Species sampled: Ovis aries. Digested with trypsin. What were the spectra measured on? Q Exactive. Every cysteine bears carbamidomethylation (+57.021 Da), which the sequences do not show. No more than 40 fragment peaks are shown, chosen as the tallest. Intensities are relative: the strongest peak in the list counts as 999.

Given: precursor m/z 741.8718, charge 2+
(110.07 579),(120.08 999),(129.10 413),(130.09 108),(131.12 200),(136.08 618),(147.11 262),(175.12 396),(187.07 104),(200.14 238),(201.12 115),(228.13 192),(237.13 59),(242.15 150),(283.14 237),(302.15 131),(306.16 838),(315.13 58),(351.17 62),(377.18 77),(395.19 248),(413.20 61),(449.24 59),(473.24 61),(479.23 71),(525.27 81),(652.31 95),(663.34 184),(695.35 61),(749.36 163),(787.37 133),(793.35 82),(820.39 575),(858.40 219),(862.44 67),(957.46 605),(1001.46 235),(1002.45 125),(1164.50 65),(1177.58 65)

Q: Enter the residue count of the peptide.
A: Peptide length = 13 residues.

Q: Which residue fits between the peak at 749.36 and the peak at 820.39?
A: Peak-to-peak difference 71.03; matches alanine (A), residue mass 71.04.

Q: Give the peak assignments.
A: 175.12 -> y1 | 306.16 -> y2 | 749.36 -> y6 | 820.39 -> y7 | 957.46 -> y8 | 479.23 -> y8++ | 413.20 -> b4 | 663.34 -> b6 | 862.44 -> b8 | 1177.58 -> b11 | 395.19 -> b4-H2O | 200.14 -> internal-QV-CO | 201.12 -> internal-IS | 228.13 -> internal-QV | 110.07 -> immonium H

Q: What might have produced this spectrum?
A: [Gln->pyro-Glu]-QISTLHAQVTDMR
Assignment confidence: 0.99